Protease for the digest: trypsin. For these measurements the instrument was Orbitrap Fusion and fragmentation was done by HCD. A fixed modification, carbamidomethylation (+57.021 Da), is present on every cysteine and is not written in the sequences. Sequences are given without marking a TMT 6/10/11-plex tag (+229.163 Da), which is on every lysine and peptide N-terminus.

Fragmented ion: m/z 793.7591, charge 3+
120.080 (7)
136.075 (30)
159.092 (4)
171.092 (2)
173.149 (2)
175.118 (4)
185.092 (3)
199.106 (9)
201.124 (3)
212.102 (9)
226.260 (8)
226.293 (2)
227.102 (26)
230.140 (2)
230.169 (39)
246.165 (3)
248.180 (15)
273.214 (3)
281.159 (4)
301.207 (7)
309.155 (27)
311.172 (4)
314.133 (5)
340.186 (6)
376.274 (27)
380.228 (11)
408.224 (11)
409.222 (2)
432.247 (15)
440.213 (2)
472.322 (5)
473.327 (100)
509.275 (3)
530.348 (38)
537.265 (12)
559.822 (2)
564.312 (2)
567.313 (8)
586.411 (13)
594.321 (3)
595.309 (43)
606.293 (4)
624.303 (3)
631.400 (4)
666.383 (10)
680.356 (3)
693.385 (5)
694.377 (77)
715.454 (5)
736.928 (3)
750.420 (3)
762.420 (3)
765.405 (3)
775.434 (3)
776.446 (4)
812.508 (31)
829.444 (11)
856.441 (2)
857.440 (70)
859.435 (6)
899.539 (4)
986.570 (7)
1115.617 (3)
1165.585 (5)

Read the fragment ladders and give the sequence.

Precursor: m/z 793.7591; charge: 3+; neutral mass: 2378.255 Da.

We read the y series from the C-terminus, starting from water plus a proton (19.018):
y1 376.274: +357.256 = K(+229.16)
y2 473.327: +97.053 = P
y3 586.411: +113.084 = L/I
y4 715.454: +129.043 = E
y5 812.508: +97.054 = P
y6 899.539: +87.031 = S
y7 986.570: +87.031 = S
y8 1115.617: +129.047 = E
The whole peptide (MH+) lies 1263.65 above the last y ion, matching an open gap

From the N-terminus, the b series, with one proton (1.007) as its origin:
b1 301.207: +300.200 = A with the terminal +229.16
b2 432.247: +131.040 = M
b3 595.309: +163.062 = Y
b4 694.377: +99.068 = V
b5 857.440: +163.063 = Y
b ion 1165.585: +308.145 = an open gap

The complement of y 1115.617 lies 99.07 from b 1165.585: V

These singly charged ions give only part of the sequence: AMYVY(308.145 Da)VESSPELPK. Each L may be isoleucine.

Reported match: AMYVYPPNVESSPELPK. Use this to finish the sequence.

The gap of 308.145 is PPN, calculated 308.148.
The peptide's calculated mass is 2378.260 Da.

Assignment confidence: 99%
Marked peaks: immonium Y (136.075), int. SP (185.092), int. PE-CO (199.106), int. PN (212.102), int. PE (227.102), tag ion (230.169), a1 (273.214), b1 (301.207), int. PPN (309.155), int. PNV (311.172), int. SPE (314.133), int. PEL (340.186), y1 (376.274), int. PPNV (408.224), b2 (432.247), int. PNVE (440.213), y2 (473.327), int. PPNVE (537.265), a3 (567.313), y3 (586.411), b3 (595.309), a4 (666.383), b4 (694.377), y4 (715.454), y5 (812.508), a5 (829.444), b5 (857.440), y6 (899.539), y7 (986.570), y8 (1115.617), b8 (1165.585)